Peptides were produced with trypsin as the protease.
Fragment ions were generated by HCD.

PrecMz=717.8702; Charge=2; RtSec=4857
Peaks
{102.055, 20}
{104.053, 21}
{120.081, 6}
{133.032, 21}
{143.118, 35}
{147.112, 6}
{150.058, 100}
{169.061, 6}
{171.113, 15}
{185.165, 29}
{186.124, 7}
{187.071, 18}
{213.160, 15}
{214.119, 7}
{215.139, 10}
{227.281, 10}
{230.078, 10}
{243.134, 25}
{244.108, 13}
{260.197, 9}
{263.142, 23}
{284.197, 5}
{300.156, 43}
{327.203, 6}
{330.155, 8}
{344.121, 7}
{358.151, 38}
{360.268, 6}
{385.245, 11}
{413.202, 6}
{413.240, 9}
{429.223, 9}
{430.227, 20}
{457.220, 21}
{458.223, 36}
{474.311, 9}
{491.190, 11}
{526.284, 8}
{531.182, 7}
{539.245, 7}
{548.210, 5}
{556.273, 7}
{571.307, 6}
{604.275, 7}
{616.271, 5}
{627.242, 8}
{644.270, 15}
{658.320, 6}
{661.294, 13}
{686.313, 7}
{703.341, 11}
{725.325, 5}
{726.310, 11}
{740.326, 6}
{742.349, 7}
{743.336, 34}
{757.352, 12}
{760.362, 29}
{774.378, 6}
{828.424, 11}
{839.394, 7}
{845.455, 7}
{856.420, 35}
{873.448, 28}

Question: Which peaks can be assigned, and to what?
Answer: 150.058 (y1); 263.142 (y2); 213.160 (b2); 327.203 (b3); 556.273 (b5); 703.341 (b6); 760.362 (b7); 873.448 (b8); 539.245 (b5-17); 686.313 (b6-17); 742.349 (b7-18); 743.336 (b7-17); 856.420 (b8-17); 185.165 (a2); 845.455 (a8); 284.197 (internal GII); 300.156 (internal IEG); 344.121 (internal NDN); 413.240 (internal GIIE); 491.190 (internal NDNF); 102.055 (Imm-E); 104.053 (Imm-M); 120.081 (Imm-F)

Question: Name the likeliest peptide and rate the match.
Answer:
* VINDNFGIIEGLM (near certain)

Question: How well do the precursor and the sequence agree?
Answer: The deviation from the calculated m/z of 717.8685 is +2.4 ppm.

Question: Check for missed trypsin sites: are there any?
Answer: No.

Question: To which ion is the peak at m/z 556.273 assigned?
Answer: The ion b5 accounts for m/z 556.273: the first 5 residues (VINDN), charge 1+.

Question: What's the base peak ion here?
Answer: The signal at m/z 150.058 is annotated y1: the last residue (M), charge 1+.